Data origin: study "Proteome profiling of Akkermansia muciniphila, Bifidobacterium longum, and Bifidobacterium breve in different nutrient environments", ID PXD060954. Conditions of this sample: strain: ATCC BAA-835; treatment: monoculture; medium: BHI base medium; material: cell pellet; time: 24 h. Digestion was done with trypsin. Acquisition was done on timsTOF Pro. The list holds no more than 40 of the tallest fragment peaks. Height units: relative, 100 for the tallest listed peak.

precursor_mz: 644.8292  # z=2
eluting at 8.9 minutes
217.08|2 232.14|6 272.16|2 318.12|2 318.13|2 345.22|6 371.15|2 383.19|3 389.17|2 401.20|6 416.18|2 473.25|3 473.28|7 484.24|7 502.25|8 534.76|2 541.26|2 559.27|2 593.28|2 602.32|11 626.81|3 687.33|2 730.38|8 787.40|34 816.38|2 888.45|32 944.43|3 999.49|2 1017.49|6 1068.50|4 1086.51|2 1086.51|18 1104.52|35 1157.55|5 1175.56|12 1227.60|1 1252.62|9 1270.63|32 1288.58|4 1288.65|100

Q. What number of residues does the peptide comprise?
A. Peptide length = 12 residues.

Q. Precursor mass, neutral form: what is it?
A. 1287.644 Da, which is the difference m/z − 1.00728 multiplied by 2.

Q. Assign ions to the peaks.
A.
m/z 232.14: y2
m/z 345.22: y3
m/z 473.28: y4
m/z 602.32: y5
m/z 730.38: y6
m/z 787.40: y7
m/z 888.45: y8
m/z 1017.49: y9
m/z 1104.52: y10
m/z 1175.56: y11
m/z 272.16: b3
m/z 401.20: b4
m/z 502.25: b5
m/z 559.27: b6
m/z 687.33: b7
m/z 816.38: b8
m/z 944.43: b9
m/z 999.49: y9-18
m/z 1086.51: y10-18
m/z 1157.55: y11-18
m/z 383.19: b4-18
m/z 484.24: b5-18
m/z 541.26: b6-18
m/z 1288.65: precursor
m/z 217.08: internal-SE
m/z 389.17: internal-ASET
m/z 416.18: internal-ETGQ

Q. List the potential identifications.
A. LASETGQEQIGR, 99%

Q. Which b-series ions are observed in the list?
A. b3, b4, b5, b6, b7, b8 and b9.

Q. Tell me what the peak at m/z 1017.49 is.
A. m/z 1017.49 represents y9, namely the last 9 residues (ETGQEQIGR), charge 1+.